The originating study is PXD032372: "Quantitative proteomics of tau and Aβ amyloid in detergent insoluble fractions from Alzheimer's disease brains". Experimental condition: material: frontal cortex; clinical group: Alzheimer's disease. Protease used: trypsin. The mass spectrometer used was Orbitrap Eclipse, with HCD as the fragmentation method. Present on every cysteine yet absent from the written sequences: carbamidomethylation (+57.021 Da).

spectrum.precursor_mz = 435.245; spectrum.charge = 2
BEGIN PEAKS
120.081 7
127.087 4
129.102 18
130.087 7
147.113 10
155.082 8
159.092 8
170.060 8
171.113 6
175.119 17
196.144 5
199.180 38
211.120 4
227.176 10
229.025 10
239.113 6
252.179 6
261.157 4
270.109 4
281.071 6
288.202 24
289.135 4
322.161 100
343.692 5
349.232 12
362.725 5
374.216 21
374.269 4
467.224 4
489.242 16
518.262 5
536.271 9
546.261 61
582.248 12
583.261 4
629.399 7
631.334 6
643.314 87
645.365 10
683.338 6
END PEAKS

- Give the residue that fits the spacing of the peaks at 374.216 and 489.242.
  The gap equals 115.026 and corresponds to aspartate (D), which has a residue mass of 115.027.

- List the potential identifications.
  - LLPGDGAAR 99%

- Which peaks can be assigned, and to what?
  322.161: y7++, 643.314: y7+, 546.261: y6+, 199.180: a2+, 374.216: y4+, 175.119: y1+, 489.242: y5+, 227.176: b2+, 155.082: internal PG, 127.087: internal PG-CO, 270.109: internal PGD